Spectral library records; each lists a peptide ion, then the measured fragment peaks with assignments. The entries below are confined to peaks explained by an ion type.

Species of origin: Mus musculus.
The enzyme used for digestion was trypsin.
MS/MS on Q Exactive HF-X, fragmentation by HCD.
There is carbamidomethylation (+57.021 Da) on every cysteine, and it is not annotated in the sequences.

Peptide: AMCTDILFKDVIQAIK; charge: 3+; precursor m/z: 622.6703
- 101.071	56 imm Q
- 104.053	158 imm M
- 120.081	167 imm F
- 129.102	415 y1-H2O
- 130.087	102 y1-NH3
- 133.043	325 imm C(cam)
- 147.113	184 y1
- 175.090	999 a2
- 203.085	300 b2
- 260.198	95 y2
- 330.168	92 int(TDI)
- 331.234	92 y3
- 377.114	276 int(CTD)
- 459.294	60 y4
- 490.198	109 int(CTDI)
- 531.323	76 y9++
- 555.311	91 y14+++
- 644.403	124 y11++
- 671.451	58 y6
- 701.920	103 y12++
- 702.422	105 y12++ isotope
- 752.442	247 y13++
- 752.941	258 y13++ isotope
- 786.470	211 y7
- 823.450	55 y14-H2O++
- 823.951	72 y14-NH3++
- 832.460	790 y14++
- 897.976	80 y15++
- 914.572	182 y8
- 1061.630	232 y9
- 1174.719	148 y10
Posterior probability: 0.99

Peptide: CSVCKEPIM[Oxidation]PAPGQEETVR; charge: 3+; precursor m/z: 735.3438
- 101.072	35 imm Q
- 133.043	68 a1
- 141.103	62 int(PA-CO)
- 169.097	62 int(PA)
- 175.119	27 y1
- 220.076	71 a2
- 230.060	34 b2-H2O
- 245.096	67 int(M[Oxidation]P)
- 248.070	112 b2
- 316.133	40 int(M[Oxidation]PA)
- 329.128	106 b3-H2O
- 347.138	65 b3
- 358.180	70 int(PIM[Oxidation])
- 431.184	73 b7++
- 458.231	241 y8++
- 487.725	42 b8++
- 507.168	23 b4
- 542.277	64 y10++
- 552.240	42 b9-H2O++
- 561.244	177 b9++
- 609.770	38 b10++
- 615.794	43 y11++
- 645.287	31 b11++
- 714.011	49 precursor-CH4SO+++
- 764.305	84 b6
- 818.401	61 y7
- 898.432	25 y8-NH3
- 915.454	999 y8
- 929.443	44 y16++
- 974.447	98 b8
- 978.978	37 y17++
- 986.485	27 y9
- 1083.544	441 y10
- 1121.484	72 b9
Posterior probability: 0.99

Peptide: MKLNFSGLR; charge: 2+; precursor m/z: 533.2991
- 104.053	188 imm M
- 120.081	415 imm F
- 158.093	58 y1-NH3
- 175.119	277 y1
- 260.143	194 b2
- 355.218	67 b3-H2O
- 373.227	123 b3
- 432.255	119 y4
- 467.777	236 y8++
- 579.327	176 y5
- 693.369	451 y6
- 806.453	999 y7
- 934.554	97 y8
Posterior probability: 0.99

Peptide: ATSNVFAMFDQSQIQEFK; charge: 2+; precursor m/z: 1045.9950
- 102.055	198 imm E
- 120.082	387 imm F
- 129.103	513 y1-H2O
- 147.114	259 y1
- 155.082	217 b2-H2O
- 173.093	349 b2
- 202.083	315 int(SN)
- 214.118	154 int(NV)
- 294.181	579 y2
- 301.153	289 int(SNV)
- 318.182	159 int(VFA)
- 356.156	190 b4-H2O
- 374.168	363 b4
- 402.200	215 int(TSNV)
- 405.216	285 y3-H2O
- 423.225	261 y3
- 445.243	390 a5
- 455.230	172 b5-H2O
- 456.210	354 b5-NH3
- 473.236	697 b5
- 534.261	345 y4-NH3
- 551.280	493 y4
- 602.303	169 b6-H2O
- 603.281	178 b6-NH3
- 620.312	179 b6
- 664.367	378 y5
- 673.328	172 b7-H2O
- 674.325	213 b7-NH3
- 691.350	238 b7
- 792.422	201 y6
- 879.459	438 y7
- 990.488	247 y8-NH3
- 1007.522	302 y8
- 1122.555	537 y9
- 1269.612	999 y10
- 1400.667	831 y11
- 1471.688	854 y12
- 1618.779	628 y13
Posterior probability: 0.99